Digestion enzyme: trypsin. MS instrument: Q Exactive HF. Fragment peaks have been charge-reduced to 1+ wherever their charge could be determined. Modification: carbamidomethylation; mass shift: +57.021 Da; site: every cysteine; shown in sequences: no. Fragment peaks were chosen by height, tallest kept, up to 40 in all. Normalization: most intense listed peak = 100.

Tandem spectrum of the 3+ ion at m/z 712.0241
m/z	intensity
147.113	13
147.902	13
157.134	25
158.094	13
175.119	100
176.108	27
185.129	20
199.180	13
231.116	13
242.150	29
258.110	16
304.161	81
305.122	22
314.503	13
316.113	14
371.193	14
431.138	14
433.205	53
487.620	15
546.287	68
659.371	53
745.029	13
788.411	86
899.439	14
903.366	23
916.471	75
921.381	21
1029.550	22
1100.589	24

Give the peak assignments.
internal-AI-CO at 157.13, y1-NH3 at 158.09, y1 at 175.12, internal-AI at 185.13, b2-H2O at 231.12, internal-LQ at 242.15, internal-QE at 258.11, y2 at 304.16, internal-DEA at 316.11, internal-LQE at 371.19, internal-DDEA at 431.14, y3 at 433.21, y4 at 546.29, y5 at 659.37, y6 at 788.41, y7-NH3 at 899.44, b8-H2O at 903.37, y7 at 916.47, b8 at 921.38, y8 at 1029.55, y9 at 1100.59

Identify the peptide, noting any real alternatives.
FTEDDEAIIALQELLEER, probability 0.99

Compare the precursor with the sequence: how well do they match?
Taking 712.0232 as the calculated m/z, the error equals +1.3 ppm.

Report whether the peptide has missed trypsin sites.
No.